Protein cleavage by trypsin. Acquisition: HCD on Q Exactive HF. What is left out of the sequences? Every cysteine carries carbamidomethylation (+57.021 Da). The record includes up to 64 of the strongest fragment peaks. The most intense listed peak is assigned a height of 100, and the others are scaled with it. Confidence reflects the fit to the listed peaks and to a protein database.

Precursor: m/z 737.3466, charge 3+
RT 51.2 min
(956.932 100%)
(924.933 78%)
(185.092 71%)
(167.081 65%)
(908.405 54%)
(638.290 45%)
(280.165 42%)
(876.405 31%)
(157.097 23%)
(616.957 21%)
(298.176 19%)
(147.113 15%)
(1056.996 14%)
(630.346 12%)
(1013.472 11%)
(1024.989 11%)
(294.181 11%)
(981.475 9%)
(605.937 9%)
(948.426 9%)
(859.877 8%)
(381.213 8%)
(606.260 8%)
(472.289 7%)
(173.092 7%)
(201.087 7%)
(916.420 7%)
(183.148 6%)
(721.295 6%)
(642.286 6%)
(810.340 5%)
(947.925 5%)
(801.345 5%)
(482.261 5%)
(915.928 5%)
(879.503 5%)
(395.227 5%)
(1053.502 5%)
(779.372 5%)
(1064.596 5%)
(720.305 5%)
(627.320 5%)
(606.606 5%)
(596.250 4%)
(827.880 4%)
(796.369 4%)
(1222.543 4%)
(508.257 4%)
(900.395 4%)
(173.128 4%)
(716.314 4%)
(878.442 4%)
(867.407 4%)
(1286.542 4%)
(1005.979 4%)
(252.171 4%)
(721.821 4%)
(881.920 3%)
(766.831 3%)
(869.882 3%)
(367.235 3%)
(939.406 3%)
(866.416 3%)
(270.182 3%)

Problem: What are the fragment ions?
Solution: 147.11 is y1 +K | 294.18 is y2 +F | 381.21 is y3 +S | 482.26 is y4 +T | 642.29 is y5 +C | 1286.54 is y11 | 721.82 is y12^2 +R | 859.88 is y14^2 +FE | 908.41 is y15^2 +P | 956.93 is y16^2 +P | 638.29 is y16^3 | 1013.47 is y17^2 +L | 1057.00 is y18^2 +S | 185.09 is b2 +PS | 298.18 is b3 +L | 395.23 is b4 +P | 796.37 is y7-64 | 1222.54 is y11-64 | 827.88 is y14-64^2 | 876.41 is y15-64^2 | 924.93 is y16-64^2 | 947.93 is y16-18^2 | 948.43 is y16-17^2 | 981.48 is y17-64^2 | 1024.99 is y18-64^2 | 167.08 is b2-18 | 280.17 is b3-18 | 157.10 is a2 | 270.18 is a3 | 367.24 is a4 | 173.09 is int. EA-28 | 201.09 is int. EA | 627.32 is int. PPFER

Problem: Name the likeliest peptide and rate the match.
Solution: PSLPPFERPEAEAM[Oxidation]CTSFK (prob. 0.95)